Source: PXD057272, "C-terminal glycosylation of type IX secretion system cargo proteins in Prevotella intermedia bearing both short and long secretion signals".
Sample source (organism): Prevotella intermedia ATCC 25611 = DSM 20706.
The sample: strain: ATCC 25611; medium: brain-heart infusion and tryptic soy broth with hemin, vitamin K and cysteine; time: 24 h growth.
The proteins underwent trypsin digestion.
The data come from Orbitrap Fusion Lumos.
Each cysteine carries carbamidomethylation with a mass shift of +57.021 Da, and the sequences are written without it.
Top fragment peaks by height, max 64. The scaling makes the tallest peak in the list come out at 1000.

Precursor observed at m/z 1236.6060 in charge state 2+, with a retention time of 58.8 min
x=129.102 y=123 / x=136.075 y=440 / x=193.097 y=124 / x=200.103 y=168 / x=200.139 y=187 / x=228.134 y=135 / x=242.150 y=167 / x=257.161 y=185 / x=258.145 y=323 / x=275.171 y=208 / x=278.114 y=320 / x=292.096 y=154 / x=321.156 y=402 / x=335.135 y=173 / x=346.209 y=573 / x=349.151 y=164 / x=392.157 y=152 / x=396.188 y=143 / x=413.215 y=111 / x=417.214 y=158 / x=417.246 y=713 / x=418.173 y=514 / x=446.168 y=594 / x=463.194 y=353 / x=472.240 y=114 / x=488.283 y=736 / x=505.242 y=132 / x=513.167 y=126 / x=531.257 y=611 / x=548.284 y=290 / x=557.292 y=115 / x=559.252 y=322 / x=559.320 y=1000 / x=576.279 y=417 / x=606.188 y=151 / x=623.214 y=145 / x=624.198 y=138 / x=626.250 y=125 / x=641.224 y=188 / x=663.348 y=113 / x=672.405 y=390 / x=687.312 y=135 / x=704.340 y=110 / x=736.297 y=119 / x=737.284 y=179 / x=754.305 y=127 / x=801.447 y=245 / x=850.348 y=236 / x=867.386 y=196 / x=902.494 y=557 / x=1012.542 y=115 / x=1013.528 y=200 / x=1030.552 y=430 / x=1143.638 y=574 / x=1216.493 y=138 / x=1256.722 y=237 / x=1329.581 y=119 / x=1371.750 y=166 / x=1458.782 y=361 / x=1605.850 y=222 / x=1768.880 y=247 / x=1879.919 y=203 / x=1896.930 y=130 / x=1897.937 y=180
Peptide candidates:
* AGGYNIQM[Dioxidation]FSDILQTEIAAAAQK (prob. 90%)
Mods: dioxidation on M8 | Error: -1.1 ppm | Share of listed intensity explained: 80% | Bonds covered: 18 of 22
Matched peaks: 559.320: y6 | 488.283: y5 | 417.246: y4 | 446.168: b5-NH3 | 1143.638: y11 | 346.209: y3 | 902.494: y9 | 136.075: Y immonium | 1030.552: y10 | 576.279: b6 | 321.156: a4 | 672.405: y7 | 1458.782: y14 | 463.194: b5 | 258.145: y2-NH3 | 559.252: b6-NH3 | 278.114: YN internal | 548.284: a6 | 1768.880: y16 | 801.447: y8 | 1256.722: y12 | 850.348: b8-NH3 | 1605.850: y15 | 275.171: y2 | 1879.919: y17-NH3 | 1013.528: y10-NH3 | 200.139: NI-CO internal | 257.161: y2-H2O | 1897.937: y17 iso1 | 335.135: GYN internal | 200.103: AQ internal | 242.150: IQ internal | 1371.750: y13 | 349.151: b4 | 292.096: QM[Dioxidation] internal | 392.157: GGYN internal | 1216.493: b11 | 228.134: NI internal | 687.312: b7-NH3 | 1896.930: y17 | 513.167: M[Dioxidation]FSD internal | 129.102: y1-H2O | 1329.581: b12 | 1012.542: y10-H2O | 472.240: LQTE internal | 704.340: b7